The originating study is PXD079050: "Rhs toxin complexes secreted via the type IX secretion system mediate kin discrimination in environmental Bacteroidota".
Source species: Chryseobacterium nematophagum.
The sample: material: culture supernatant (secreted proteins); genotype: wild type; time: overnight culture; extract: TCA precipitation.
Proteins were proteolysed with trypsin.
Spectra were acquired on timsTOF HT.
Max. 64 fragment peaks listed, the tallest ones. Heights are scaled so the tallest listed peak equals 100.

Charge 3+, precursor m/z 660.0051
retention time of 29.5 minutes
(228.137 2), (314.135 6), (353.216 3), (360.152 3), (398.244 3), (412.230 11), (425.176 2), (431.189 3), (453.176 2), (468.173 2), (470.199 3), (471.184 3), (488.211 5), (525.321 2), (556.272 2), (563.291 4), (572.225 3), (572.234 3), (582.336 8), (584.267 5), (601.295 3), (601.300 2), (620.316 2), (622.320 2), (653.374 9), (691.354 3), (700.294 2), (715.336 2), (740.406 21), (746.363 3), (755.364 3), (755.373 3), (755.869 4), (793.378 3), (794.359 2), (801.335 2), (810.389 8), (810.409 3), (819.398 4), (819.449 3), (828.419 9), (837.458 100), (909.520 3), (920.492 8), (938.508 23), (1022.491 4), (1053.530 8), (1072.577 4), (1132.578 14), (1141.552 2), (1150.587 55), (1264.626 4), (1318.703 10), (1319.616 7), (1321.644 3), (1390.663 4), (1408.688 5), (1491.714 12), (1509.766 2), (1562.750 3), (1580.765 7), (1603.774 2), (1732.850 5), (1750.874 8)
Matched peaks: 412.23: y4 | 525.32: y5 | 582.34: y6 | 653.37: y7 | 740.41: y8 | 837.46: y9 | 938.51: y10 | 1053.53: y11 | 1150.59: y12 | 1264.63: y13 | 1321.64: y14 | 1408.69: y15 | 755.36: y16^2+ | 1580.77: y17 | 819.40: y18^2+ | 1750.87: y19 | 228.14: b2 | 398.24: b4 | 828.42: b9 | 1141.55: b12 | 819.45: y9-18 | 920.49: y10-18 | 1132.58: y12-18 | 1390.66: y15-18 | 1491.71: y16-18 | 746.36: y16-18^2+ | 1562.75: y17-18 | 810.39: y18-18^2+ | 1732.85: y19-18 | 810.41: b9-18 | 1022.49: b11-18 | 314.14: internal PDT | 360.15: internal TSGN | 563.29: internal PSAGIH | 755.87: y16^2+ iso1
Peptide: LNLGATSGNPDTPSAGIHGAK
Posterior probability: 99%
Runners-up: -
Monoisotopic mass: 1976.9916 Da
Matched intensity: 80%
Cleavages seen: 16 of 20
Taxon: Chryseobacterium nematophagum
Neutral mass: 1976.993 Da